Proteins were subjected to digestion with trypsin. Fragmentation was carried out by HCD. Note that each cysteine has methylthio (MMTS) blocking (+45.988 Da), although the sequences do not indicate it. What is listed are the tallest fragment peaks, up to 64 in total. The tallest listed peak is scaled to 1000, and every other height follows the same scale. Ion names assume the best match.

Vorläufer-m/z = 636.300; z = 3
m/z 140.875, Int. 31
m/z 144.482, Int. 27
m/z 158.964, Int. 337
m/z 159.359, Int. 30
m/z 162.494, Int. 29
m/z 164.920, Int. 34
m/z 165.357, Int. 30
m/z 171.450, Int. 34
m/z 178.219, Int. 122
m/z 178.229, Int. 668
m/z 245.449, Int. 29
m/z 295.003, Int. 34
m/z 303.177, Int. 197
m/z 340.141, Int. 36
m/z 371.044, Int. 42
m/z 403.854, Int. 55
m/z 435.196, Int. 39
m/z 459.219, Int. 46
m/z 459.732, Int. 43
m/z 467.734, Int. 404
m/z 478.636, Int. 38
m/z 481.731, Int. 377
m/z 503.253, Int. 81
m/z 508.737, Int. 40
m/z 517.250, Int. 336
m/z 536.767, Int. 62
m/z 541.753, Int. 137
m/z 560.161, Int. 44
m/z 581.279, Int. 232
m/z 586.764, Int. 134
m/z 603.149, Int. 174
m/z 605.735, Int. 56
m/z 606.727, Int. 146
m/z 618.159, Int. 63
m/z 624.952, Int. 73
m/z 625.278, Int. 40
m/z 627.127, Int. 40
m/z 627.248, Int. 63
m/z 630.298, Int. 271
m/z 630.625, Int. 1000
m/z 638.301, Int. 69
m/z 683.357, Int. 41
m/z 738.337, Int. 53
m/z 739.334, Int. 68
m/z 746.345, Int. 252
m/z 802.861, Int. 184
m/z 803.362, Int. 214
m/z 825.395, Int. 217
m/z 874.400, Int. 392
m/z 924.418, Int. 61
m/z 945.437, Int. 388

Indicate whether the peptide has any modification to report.
None.

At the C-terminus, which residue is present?
Arginine, written R.

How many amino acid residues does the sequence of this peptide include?
17 residues long.

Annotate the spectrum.
* 303.177 = y2 +QR
* 746.345 = y6
* 874.400 = y7 +Q
* 945.437 = y8 +A
* 541.753 = y9(2+) +H
* 739.334 = y13(2+)
* 825.395 = b8
* 481.731 = b9(2+) +H
* 517.250 = b10(2+) +A
* 581.279 = b11(2+) +Q
* 638.301 = b12(2+) +N
* 738.337 = b14(2+) +AE
* 802.861 = b15(2+) +E
* 508.737 = b10-NH3(2+)
* 630.298 = p-H2O(3+)
* 630.625 = p-NH3(3+)
* 803.362 = b15(2+) iso1

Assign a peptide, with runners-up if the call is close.
RSVSHGSNHAQNAEEQR 99%

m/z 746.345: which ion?
For m/z 746.345, the assignment is y6: the last 6 residues (NAEEQR), charge 1+.

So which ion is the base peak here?
m/z 630.625 is labelled p-NH3(3+), which refers to the whole peptide after loss of ammonia.